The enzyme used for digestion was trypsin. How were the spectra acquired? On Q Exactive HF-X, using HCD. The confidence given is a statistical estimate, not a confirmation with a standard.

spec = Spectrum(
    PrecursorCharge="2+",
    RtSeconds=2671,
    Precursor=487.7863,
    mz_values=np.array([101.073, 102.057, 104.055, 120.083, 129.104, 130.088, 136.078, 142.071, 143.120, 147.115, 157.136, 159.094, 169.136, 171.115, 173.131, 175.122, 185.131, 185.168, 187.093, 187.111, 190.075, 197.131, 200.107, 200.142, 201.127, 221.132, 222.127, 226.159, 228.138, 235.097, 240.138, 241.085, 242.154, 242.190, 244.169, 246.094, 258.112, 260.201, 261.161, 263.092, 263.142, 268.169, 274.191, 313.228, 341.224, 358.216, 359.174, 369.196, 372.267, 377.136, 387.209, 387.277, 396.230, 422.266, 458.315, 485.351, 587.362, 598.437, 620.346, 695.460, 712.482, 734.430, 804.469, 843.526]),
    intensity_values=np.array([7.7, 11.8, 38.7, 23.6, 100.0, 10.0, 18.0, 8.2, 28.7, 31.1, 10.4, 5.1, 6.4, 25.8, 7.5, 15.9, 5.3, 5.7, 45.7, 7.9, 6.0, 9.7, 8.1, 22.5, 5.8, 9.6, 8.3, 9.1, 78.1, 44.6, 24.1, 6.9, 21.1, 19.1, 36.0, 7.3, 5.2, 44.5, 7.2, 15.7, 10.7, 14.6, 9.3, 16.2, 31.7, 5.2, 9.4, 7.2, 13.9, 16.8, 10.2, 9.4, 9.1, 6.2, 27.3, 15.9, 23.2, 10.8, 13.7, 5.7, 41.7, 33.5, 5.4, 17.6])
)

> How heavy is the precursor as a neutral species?
Take the m/z, subtract 1.00728, multiply what remains by 2, and you get 973.558 Da.

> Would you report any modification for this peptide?
No, none to report.

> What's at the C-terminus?
Lysine (K).

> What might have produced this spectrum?
  MMNLLKPK	99%

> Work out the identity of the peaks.
147.115 [y1]; 244.169 [y2]; 372.267 [y3]; 485.351 [y4]; 598.437 [y5]; 712.482 [y6]; 843.526 [y7]; 422.266 [y7^2]; 263.092 [b2]; 377.136 [b3]; 129.104 [y1-H2O]; 130.088 [y1-NH3]; 226.159 [y2-H2O]; 695.460 [y6-NH3]; 235.097 [a2]; 341.224 [internal NLL]; 104.055 [imm(M)]

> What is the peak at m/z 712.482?
At m/z 712.482 the ion is y6, which denotes the last 6 residues (NLLKPK), charge 1+.

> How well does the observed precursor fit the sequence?
Since the calculated m/z is 487.7799, the error works out to +13.1 ppm.